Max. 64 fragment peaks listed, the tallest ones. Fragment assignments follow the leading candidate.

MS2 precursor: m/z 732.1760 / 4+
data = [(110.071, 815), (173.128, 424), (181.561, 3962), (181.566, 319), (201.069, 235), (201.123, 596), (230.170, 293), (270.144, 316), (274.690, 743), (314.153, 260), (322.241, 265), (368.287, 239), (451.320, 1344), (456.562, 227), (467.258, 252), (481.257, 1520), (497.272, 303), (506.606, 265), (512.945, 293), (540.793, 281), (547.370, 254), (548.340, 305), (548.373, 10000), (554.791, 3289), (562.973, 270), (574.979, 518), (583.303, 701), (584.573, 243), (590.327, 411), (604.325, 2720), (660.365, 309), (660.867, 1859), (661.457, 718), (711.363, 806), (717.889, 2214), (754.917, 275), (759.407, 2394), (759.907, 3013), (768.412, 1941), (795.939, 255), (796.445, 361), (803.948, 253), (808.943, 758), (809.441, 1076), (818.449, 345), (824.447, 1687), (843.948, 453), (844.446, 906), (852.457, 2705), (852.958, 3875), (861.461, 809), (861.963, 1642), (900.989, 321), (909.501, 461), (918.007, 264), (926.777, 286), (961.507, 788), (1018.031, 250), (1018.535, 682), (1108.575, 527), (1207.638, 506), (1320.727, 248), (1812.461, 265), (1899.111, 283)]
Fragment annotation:
110.071,immonium H
173.128,internal-TV-28
201.123,internal-TV
274.690,y2^2+
451.320,y1
481.257,b5^2+
548.373,y2
554.791,b6^2+
583.303,b2
604.325,b7^2+
660.867,b8^2+
661.457,y3
711.363,b3
717.889,b9^2+
759.407,b10-18^2+
759.907,b10-18^2+ 13C
768.412,b10^2+
808.943,b11-18^2+
809.441,b11-17^2+
824.447,b4
852.457,b12-18^2+
852.958,b12-18^2+ 13C
861.461,b12^2+
861.963,b12^2+ 13C
918.007,b13^2+
961.507,b5
1018.031,b15-18^2+
1018.535,b15-17^2+
1108.575,b6
1207.638,b7
1320.727,b8
Peptide matches:
* [TMTpro]-YDQIHFVLNTVSLMSVLIPK[TMTpro], probability 99%
Mods: a TMTpro tag on the N-terminus and a TMTpro tag on K20
Chemical formula: C124[13C]14H223N27[15N]4O35S
Calculated mass: 2924.6695 Da
Mass error: +1.9 ppm
Share of listed intensity explained: 78%
Bonds covered: 14 of 19
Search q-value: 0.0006
Species: Homo sapiens
Neutral mass: 2924.675 Da
Residues the ladder does not order: Y1-D2, V11-S12, M14-L17

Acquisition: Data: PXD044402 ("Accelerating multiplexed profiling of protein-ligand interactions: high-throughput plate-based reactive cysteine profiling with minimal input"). The specimen is from Homo sapiens. Enzyme: trypsin. Acquisition details: instrument Orbitrap Eclipse, fragmentation HCD.